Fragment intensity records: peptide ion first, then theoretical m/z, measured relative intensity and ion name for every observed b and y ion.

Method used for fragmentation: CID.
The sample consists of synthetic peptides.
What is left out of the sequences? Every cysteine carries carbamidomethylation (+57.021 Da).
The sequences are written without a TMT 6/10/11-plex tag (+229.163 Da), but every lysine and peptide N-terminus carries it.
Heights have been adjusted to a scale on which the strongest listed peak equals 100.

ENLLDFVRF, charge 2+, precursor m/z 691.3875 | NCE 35
322.187 : 3 <y2>, 359.213 : 7 <b1>
421.256 : 9 <y3>, 473.256 : 5 <b2>
568.324 : 80 <y4>, 586.340 : 13 <b3>
608.848 : 51 <b8++>, 683.351 : 10 <y5>
699.424 : 6 <b4>, 796.435 : 4 <y6>
814.451 : 100 <b5>, 909.519 : 3 <y7>
961.519 : 12 <b6>, 1023.562 : 8 <y8>
1060.588 : 8 <b7>

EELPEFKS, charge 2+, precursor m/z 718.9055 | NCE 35
359.213 : 18 <b1>, 463.308 : 9 <y2>
488.255 : 73 <b2>, 601.339 : 70 <b3>
610.376 : 28 <y3>, 666.384 : 70 <b7++>
698.392 : 12 <b4>, 739.419 : 3 <y4>
827.435 : 22 <b5>, 836.472 : 100 <y5>
949.556 : 33 <y6>, 974.503 : 7 <b6>
1078.598 : 13 <y7>

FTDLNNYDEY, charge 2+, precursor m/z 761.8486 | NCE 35
311.124 : 6 <y2>, 377.239 : 10 <b1>
426.151 : 19 <y3>, 478.286 : 10 <b2>
589.214 : 26 <y4>, 593.313 : 10 <b3>
703.257 : 23 <y5>, 706.397 : 55 <b4>
817.300 : 19 <y6>, 820.440 : 29 <b5>
930.384 : 3 <y7>, 934.483 : 52 <b6>
1045.411 : 3 <y8>, 1097.547 : 100 <b7>
1146.459 : 3 <y9>, 1212.573 : 39 <b8>
1341.616 : 16 <b9>

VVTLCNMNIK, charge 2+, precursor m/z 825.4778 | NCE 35
329.239 : 68 <b1>, 376.276 : 86 <y1>
428.307 : 70 <b2>, 489.360 : 37 <y2>
529.355 : 65 <b3>, 561.304 : 2 <y7++>
603.403 : 44 <y3>, 611.828 : 2 <y8++>
642.439 : 46 <b4>, 661.362 : 3 <y9++>
734.443 : 30 <y4>, 802.469 : 35 <b5>
848.486 : 36 <y5>, 916.512 : 28 <b6>
1008.517 : 97 <y6>, 1047.553 : 25 <b7>
1121.601 : 59 <y7>, 1161.596 : 41 <b8>
1222.649 : 100 <y8>, 1274.680 : 41 <b9>
1321.717 : 86 <y9>

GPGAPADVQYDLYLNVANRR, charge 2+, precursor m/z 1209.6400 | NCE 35
384.244 : 3 <b2>, 441.266 : 7 <b3>
512.303 : 19 <b4>, 609.356 : 2 <b5>
680.393 : 6 <b6>, 729.411 : 1 <y6>
795.420 : 100 <b7>, 812.434 : 20 <y13++>
842.495 : 2 <y7>, 894.488 : 6 <b8>
953.992 : 8 <y16++>, 989.511 : 7 <y17++>
1005.559 : 4 <y8>, 1018.021 : 2 <y18++>
1022.547 : 11 <b9>, 1066.548 : 10 <y19++>
1118.643 : 51 <y9>, 1122.584 : 27 <b19++>
1185.610 : 7 <b10>, 1233.670 : 4 <y10>
1300.637 : 80 <b11>, 1413.721 : 3 <b12>
1524.792 : 2 <y12>, 1576.785 : 3 <b13>
1623.860 : 46 <y13>, 1689.869 : 3 <b14>
1803.911 : 2 <b15>, 1902.980 : 1 <b16>
1906.977 : 1 <y16>

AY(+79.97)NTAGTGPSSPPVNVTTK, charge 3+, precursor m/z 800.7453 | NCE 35
301.207 : 1 <b1>, 376.276 : 9 <y1>
445.779 : 2 <y6++>, 477.323 : 8 <y2>
494.305 : 2 <y7++>, 542.832 : 100 <y8++>
544.237 : 8 <b2>, 578.371 : 23 <y3>
586.348 : 11 <y9++>, 629.864 : 3 <y10++>
658.280 : 8 <b3>, 677.440 : 11 <y4>
678.390 : 26 <y11++>, 757.425 : 19 <y13++>
759.328 : 11 <b4>, 785.936 : 22 <y14++>
791.482 : 21 <y5>, 821.454 : 4 <y15++>
830.365 : 13 <b5>, 871.978 : 3 <y16++>
887.386 : 6 <b6>, 890.551 : 5 <y6>
928.999 : 3 <y17++>, 987.604 : 9 <y7>
988.434 : 11 <b7>, 1045.455 : 13 <b8>
1050.514 : 4 <y18++>, 1084.656 : 48 <y8>
1142.508 : 1 <b9>, 1171.688 : 4 <y9>
1229.540 : 3 <b10>, 1258.720 : 1 <y10>
1316.572 : 10 <b11>, 1355.773 : 2 <y11>

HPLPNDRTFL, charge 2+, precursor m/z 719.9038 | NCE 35
367.229 : 36 <b1>, 464.282 : 2 <b2>
530.298 : 5 <b7++>, 536.319 : 19 <y4>
577.366 : 13 <b3>, 580.822 : 2 <b8++>
651.346 : 1 <y5>, 654.357 : 21 <b9++>
862.442 : 13 <y7>, 903.489 : 14 <b6>
975.526 : 2 <y8>, 1072.579 : 100 <y9>

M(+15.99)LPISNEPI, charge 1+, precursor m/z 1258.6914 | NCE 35
377.206 : 2 <b1>, 490.290 : 12 <b2>
672.356 : 2 <y6>, 700.427 : 14 <b4>
769.409 : 15 <y7>, 787.459 : 7 <b5>
882.493 : 11 <y8>, 901.501 : 15 <b6>
1030.544 : 100 <b7>, 1127.597 : 3 <b8>

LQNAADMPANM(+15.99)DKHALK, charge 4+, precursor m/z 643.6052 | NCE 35
343.254 : 3 <b1>, 349.232 : 5 <y4++>
352.243 : 21 <y5+++>, 376.276 : 11 <y1>
471.313 : 8 <b2>, 477.611 : 3 <y8+++>
489.360 : 26 <y2>, 501.290 : 3 <y9+++>
527.860 : 26 <y5++>, 533.641 : 75 <y10+++>
560.397 : 20 <y3>, 577.321 : 51 <y11+++>
585.356 : 30 <b3>, 615.664 : 5 <y12+++>
656.393 : 11 <b4>, 658.892 : 3 <y7++>
663.022 : 2 <y14+++>, 671.341 : 18 <b14+++>
695.020 : 23 <b15+++>, 697.456 : 15 <y4>
715.913 : 15 <y8++>, 727.430 : 8 <b5>
732.715 : 8 <b16+++>, 743.722 : 3 <y16+++>
751.432 : 15 <y9++>, 799.958 : 100 <y10++>
842.457 : 64 <b6>, 865.478 : 8 <y11++>
922.992 : 13 <y12++>, 937.979 : 5 <b13++>
958.510 : 5 <y13++>, 973.497 : 31 <b7>
1517.693 : 2 <b12>